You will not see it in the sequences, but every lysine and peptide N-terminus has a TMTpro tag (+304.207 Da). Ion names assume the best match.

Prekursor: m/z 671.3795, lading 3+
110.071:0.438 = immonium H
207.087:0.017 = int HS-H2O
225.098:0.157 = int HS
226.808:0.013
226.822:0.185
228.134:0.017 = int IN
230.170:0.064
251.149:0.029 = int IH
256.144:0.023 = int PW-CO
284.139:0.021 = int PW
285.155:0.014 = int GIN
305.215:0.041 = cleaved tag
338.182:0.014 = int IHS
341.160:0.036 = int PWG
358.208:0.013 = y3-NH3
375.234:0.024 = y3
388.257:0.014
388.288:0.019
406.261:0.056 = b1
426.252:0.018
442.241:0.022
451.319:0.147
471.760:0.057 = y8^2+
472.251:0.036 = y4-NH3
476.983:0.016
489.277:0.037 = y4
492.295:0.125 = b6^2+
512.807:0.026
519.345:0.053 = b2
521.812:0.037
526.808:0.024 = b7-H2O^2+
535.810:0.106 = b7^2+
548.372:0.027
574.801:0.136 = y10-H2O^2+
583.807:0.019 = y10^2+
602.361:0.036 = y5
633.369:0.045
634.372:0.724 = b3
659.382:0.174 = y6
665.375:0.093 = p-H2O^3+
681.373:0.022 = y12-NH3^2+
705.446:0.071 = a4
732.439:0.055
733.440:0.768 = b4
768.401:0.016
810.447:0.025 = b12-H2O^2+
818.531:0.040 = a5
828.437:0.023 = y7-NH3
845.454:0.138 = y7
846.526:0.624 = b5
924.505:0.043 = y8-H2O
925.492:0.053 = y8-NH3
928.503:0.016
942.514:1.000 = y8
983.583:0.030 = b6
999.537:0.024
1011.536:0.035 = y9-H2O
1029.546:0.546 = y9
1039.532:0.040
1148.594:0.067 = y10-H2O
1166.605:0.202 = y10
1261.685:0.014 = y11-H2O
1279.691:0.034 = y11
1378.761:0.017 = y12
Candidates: {"TIDVIHSPWGINLSR": "80%", "TIDVLHSPWGINLSR": "20%"}
Observed mass: 2011.117 Da

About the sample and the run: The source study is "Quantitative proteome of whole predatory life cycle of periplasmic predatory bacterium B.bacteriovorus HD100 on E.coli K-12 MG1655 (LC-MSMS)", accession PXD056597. Material from Bdellovibrio bacteriovorus HD100 was analysed. The digest was prepared with trypsin. Instrument used: Orbitrap Fusion Lumos.